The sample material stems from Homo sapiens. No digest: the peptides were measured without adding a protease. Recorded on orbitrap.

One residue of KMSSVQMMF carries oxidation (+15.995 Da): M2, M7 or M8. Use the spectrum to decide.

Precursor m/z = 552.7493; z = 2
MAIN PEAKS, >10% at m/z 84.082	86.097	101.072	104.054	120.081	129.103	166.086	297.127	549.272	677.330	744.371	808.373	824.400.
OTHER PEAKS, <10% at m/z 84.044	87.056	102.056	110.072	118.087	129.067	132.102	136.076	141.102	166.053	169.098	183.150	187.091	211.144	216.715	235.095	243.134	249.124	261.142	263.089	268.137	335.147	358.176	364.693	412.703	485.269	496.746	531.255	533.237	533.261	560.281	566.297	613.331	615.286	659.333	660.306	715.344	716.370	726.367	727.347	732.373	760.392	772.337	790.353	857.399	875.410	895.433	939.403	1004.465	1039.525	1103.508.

The observation of b5 at 549.272 and b6 at 677.330 is consistent with M2 and inconsistent with M7. Fits M2, not M8: b5 at 549.272, b6 at 677.330 and b7 at 808.373. It is on M2, making the peptide KM[Oxidation]SSVQMMF.

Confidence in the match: confident
Matched peaks: 166.086: y1; 297.127: y2; 549.272: b5; 677.330: b6; 808.373: b7; 939.403: b8; 531.255: b5-H2O; 613.331: b6-CH4SO; 660.306: b6-NH3; 744.371: b7-CH4SO; 790.353: b7-H2O; 875.410: b8-CH4SO; 235.095: int(MM-CO); 263.089: int(MM); 84.044: imm Q-NH3; 84.082: imm K-NH3; 101.072: imm Q; 104.054: imm M; 120.081: imm F